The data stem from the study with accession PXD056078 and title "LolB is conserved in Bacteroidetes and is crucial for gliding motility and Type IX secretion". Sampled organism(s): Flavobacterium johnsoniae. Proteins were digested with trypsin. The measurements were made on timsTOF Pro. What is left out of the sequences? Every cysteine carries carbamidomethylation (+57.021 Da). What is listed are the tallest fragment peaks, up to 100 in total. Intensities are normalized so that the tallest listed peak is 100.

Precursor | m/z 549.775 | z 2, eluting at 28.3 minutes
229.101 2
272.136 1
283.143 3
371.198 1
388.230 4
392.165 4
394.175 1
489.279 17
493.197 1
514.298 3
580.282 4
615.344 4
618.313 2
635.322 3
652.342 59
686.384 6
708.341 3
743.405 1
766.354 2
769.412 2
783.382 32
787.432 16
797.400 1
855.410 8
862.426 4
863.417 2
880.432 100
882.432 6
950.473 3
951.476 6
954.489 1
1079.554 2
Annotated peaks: 229.101: int(PM); 272.136: y2-NH3; 388.230: y3; 392.165: int(PMY); 489.279: y4; 635.322: y5-NH3; 652.342: y5; 766.354: y6-NH3; 783.382: y6; 862.426: y7-H2O; 863.417: y7-NH3; 880.432: y7; 951.476: y8
Leading candidate: FAPMYTVNR - 99%
Intensity explained: 78%
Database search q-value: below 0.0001
Neutral mass: 1097.535 Da
Order not shown by the fragments: V7-R9
Likely also present: FYTATPEIR/2 at m/z 549.29, with 514.298: y4; 615.344: y5; 686.384: y6; 787.432: y7